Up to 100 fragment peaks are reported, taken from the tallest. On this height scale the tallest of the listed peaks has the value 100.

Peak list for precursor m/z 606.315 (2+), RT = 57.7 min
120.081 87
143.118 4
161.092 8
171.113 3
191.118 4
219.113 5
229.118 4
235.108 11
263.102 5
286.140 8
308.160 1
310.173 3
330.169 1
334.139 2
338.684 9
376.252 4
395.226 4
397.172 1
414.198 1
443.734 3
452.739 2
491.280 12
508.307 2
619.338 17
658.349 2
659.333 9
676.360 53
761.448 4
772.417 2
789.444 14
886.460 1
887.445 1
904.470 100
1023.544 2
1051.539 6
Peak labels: 120.08 = imm. F, 143.12 = GL-CO internal, 161.09 = y2+, 171.11 = GL internal, 191.12 = FA-CO internal, 219.11 = FA internal, 229.12 = LD internal, 235.11 = DF-CO internal, 263.10 = DF internal, 286.14 = GLD internal, 308.16 = y3+, 334.14 = DFA internal, 376.25 = b1+, 414.20 = DQGL internal, 491.28 = b2+, 619.34 = b3+, 658.35 = b4-H2O+, 659.33 = b4-NH3+, 676.36 = b4+, 761.45 = a5+, 772.42 = b5-NH3+, 789.44 = b5+, 886.46 = b6-H2O+, 887.45 = b6-NH3+, 904.47 = b6+, 1023.54 = a7+, 1051.54 = b7+
Sequences that fit:
1. (tmtpro)-ADQGLDFAA, confident
Calculated mass: 1210.6155 Da; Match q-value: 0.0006; From protein: Microtubule-associated protein 2 (Map2, P20357); Protein positions: 1036-1044; Protein's organism: Mus musculus; Peptide ends: one end was not made by the enzyme

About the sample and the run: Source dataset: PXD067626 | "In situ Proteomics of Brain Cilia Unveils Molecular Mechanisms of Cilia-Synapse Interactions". The sample material stems from Mus musculus. The proteins were cleaved with trypsin. MS/MS fragmentation: HCD.